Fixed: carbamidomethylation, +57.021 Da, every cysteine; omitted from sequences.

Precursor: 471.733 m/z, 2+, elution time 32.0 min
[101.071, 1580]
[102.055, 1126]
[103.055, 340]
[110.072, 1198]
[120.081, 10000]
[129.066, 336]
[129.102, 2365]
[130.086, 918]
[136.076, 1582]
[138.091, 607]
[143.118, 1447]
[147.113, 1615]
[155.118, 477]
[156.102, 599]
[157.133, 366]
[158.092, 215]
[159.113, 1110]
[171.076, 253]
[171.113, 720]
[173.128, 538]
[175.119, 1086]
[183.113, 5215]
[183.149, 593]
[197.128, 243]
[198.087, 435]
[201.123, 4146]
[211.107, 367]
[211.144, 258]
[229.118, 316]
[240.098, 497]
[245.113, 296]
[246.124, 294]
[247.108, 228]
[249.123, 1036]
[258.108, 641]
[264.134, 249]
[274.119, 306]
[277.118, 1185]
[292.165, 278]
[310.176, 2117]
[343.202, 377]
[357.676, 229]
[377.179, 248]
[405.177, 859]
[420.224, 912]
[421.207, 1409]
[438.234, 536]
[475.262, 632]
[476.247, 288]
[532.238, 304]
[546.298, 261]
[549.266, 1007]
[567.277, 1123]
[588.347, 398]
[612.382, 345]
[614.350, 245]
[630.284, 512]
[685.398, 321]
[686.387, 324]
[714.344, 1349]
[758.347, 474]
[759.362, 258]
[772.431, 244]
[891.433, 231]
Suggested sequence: EVFEQYK
Certainty: very high
Mods: none | Cleavages seen: 5 of 6 | Protein match: Photosystem II extrinsic protein U (psbU, Q31M07) | Location: 105-111 | Organism: Synechococcus elongatus | Measured neutral mass: 941.451 Da
Matched peaks: 147.11 (y1) | 310.18 (y2) | 438.23 (y3) | 567.28 (y4) | 714.34 (y5) | 357.68 (y5++) | 229.12 (b2) | 129.10 (y1-H2O) | 130.09 (y1-NH3) | 292.17 (y2-H2O) | 420.22 (y3-H2O) | 421.21 (y3-NH3) | 549.27 (y4-H2O) | 211.11 (b2-H2O) | 102.06 (a1) | 201.12 (a2) | 240.10 (EQ-H2O internal) | 249.12 (FE-CO internal) | 258.11 (EQ internal) | 277.12 (FE internal) | 405.18 (FEQ internal) | 101.07 (immonium Q) | 120.08 (immonium F) | 136.08 (immonium Y)

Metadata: Species: Synechococcus elongatus PCC 7942 = FACHB-805. Conditions of this sample: strain: PCC 7942; material: isolated thylakoid membranes; genotype: wild type; medium: BG11; treatment: growth light (40 µmol photons m-2 s-1); time: 14 days. Peptides were produced with trypsin as the protease. Instrument | Q Exactive.